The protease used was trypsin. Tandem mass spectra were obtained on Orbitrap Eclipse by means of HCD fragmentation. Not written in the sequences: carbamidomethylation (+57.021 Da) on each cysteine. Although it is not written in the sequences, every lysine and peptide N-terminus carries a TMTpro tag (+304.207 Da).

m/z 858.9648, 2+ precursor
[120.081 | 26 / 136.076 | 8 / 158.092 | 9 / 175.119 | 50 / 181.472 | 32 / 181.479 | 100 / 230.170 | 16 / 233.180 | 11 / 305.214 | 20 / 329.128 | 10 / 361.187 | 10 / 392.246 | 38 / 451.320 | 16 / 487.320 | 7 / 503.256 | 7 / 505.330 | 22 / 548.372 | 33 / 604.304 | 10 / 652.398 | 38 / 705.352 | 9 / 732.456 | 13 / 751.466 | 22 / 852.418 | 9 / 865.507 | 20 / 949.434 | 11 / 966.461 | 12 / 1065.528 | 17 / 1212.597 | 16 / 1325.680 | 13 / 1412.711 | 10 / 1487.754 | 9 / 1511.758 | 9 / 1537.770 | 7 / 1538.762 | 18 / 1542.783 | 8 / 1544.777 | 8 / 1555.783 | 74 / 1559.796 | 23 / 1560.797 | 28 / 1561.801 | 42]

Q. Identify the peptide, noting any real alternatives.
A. SLFVNFTTQAER (confidence 0.99)

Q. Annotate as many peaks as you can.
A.
imm F	120.081
y1-NH3	158.092
y1	175.119
whole tag	305.214
internal FVN	361.187
b1	392.246
b2-H2O	487.320
y4	503.256
b2	505.330
y5	604.304
b3	652.398
y6	705.352
b4	751.466
y7	852.418
b5	865.507
y8-NH3	949.434
y8	966.461
y9	1065.528
y10	1212.597
y11	1325.680

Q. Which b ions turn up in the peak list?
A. b1, b2, b3, b4 and b5.

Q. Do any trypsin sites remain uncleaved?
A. None.

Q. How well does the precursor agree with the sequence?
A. The theoretical value, m/z 858.9656, yields a relative error of -1.0 ppm.